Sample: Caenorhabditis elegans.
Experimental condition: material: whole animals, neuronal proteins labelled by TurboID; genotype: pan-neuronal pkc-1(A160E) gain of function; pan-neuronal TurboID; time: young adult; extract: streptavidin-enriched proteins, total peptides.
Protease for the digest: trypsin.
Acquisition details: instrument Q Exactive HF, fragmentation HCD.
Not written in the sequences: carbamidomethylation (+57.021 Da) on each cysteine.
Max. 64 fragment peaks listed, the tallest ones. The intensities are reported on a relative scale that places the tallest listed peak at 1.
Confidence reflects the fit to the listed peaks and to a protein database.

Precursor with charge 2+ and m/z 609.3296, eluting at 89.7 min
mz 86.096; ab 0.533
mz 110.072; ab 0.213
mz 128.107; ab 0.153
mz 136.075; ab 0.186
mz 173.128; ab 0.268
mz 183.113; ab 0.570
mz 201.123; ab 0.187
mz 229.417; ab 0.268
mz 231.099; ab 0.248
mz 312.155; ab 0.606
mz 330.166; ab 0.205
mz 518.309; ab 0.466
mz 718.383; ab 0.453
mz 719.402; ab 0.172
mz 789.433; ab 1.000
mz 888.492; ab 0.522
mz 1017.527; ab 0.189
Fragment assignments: 789.43: y7, 312.16: b3-H2O, 183.11: b2-H2O, 888.49: y8, 518.31: y4, 718.38: y6, 173.13: a2, 231.10: int TE, 330.17: b3, 1017.53: y9, 201.12: b2
Best candidate: VTEVAAEFPVR
P(correct): 99%
Could also be: none found
Calculated mass: 1216.6452 Da
Error: -0.4 ppm
Intensity explained: 76%
Backbone bonds with an ion: 5 of 10
Protein: Anamorsin homolog (T20B12.7, P41847)
Location: 105-115